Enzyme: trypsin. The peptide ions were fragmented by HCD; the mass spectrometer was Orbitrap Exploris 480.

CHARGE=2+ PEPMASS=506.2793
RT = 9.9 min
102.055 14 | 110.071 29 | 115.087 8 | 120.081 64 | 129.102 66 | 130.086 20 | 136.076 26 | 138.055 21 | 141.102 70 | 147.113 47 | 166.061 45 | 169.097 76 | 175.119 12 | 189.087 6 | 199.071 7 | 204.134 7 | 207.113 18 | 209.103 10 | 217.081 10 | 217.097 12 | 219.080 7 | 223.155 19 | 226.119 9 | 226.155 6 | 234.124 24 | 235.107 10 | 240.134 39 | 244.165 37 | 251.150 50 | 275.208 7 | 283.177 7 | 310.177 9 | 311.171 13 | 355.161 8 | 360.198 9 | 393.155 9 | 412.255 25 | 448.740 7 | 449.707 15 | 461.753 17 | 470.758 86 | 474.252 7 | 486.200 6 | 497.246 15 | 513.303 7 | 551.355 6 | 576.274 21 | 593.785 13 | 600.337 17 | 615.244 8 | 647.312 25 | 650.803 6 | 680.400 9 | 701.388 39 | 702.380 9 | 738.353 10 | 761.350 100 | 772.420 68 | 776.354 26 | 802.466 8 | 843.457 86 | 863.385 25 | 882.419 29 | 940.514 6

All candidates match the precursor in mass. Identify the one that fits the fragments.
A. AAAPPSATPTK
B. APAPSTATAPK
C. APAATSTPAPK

C, which is APAATSTPAPK. Compare the matched b and y ions: 5 for A, 8 for B and 13 for C.

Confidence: very strong, 99%
Peaks accounted for: 147.113: y1; 244.165: y2; 412.255: y4; 513.303: y5; 600.337: y6; 701.388: y7; 772.420: y8; 843.457: y9; 940.514: y10; 470.758: y10²⁺; 169.097: b2; 240.134: b3; 311.171: b4; 129.102: y1-H2O; 130.086: y1-NH3; 226.155: y2-H2O; 461.753: y10-H2O²⁺; 141.102: a2; 283.177: a4; 189.087: internal-TS
Probably co-isolated: FSEASEQGR [z=2] - 175.119: y1; 235.107: b2; 360.198: y3; 576.274: y5; 647.312: y6; 776.354: y7; 863.385: y8